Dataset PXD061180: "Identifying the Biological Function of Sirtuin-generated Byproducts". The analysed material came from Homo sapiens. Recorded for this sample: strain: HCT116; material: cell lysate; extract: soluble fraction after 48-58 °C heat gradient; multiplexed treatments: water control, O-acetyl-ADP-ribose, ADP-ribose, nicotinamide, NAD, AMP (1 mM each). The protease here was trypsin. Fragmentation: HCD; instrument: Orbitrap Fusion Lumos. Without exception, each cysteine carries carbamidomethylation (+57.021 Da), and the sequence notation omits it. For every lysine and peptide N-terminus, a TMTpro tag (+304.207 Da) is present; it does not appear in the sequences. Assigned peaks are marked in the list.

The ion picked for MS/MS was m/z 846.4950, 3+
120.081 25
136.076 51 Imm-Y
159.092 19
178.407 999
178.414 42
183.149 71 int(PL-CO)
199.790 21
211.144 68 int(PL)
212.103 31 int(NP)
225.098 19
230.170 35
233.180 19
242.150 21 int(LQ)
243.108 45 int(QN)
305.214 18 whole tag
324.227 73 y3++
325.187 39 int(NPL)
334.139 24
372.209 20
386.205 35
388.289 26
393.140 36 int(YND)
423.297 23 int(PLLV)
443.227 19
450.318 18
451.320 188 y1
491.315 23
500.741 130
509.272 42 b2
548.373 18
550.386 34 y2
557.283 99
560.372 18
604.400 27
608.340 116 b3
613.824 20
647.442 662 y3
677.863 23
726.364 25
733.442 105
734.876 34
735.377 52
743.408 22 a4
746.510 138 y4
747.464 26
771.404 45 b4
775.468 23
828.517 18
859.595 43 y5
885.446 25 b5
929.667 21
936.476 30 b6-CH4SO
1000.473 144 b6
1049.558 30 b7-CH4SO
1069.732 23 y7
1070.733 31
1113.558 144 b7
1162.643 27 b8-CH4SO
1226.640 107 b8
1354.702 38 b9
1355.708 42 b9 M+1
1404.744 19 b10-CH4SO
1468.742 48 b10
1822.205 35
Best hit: GM[Oxidation]VYNDLLQNPLLVPVK (99%)
Chemical formula: C104[13C]14H195N23[15N]4O31S
Mass error: +1.9 ppm
Matched intensity: 54%
Backbone bonds with an ion: 14 of 16
Source protein: Ribosome biogenesis protein BOP1 (BOP1, Q14137)
Residues: 692-708
Species: Homo sapiens
Neutral mass: 2536.463 Da
Termini: one end was not made by the enzyme
Residues whose order the peaks leave open: G1-M2, P11-L12